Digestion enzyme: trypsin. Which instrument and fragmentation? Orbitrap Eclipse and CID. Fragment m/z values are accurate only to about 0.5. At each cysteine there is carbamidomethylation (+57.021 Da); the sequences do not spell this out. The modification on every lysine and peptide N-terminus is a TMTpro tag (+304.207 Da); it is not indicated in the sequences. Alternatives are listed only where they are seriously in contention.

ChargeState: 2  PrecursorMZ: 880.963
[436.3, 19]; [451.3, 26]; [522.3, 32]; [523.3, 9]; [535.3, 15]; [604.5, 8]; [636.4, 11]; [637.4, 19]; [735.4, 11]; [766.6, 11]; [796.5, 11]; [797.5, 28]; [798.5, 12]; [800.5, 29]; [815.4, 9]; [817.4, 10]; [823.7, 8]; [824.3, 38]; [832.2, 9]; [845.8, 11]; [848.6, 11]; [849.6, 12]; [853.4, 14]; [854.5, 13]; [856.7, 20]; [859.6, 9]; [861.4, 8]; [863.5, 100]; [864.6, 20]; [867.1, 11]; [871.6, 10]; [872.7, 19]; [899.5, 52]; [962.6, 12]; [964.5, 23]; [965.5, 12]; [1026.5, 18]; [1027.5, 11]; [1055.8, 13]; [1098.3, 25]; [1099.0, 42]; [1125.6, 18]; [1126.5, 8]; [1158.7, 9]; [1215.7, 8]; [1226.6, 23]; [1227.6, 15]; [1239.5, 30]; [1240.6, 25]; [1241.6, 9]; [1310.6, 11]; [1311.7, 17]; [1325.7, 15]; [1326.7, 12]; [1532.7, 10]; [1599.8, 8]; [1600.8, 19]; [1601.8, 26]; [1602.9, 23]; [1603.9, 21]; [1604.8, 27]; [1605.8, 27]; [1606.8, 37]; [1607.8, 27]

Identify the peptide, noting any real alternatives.
MVTVNDCDAK (confident)

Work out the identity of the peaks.
522.3 y2, 1239.5 b8, 797.5 y4, 451.3 y1, 1240.6 b8 M+1, 964.5 b6, 1226.6 y8, 436.3 b1, 637.4 y3, 1026.5 y6, 1125.6 y7, 1227.6 y8 M+1, 535.3 b2, 1325.7 y9, 965.5 b6 M+1, 849.6 b5, 798.5 y4 M+1, 1326.7 y9 M+1, 636.4 b3, 1027.5 y6 M+1, 735.4 b4, 1310.6 b9, 523.3 y2 M+1, 1126.5 y7 M+1

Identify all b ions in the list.
b1, b2, b3, b4, b5, b6, b8 and b9.

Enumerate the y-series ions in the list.
y1, y2, y3, y4, y6, y7, y8 and y9.

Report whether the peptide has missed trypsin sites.
Missed cleavages: none.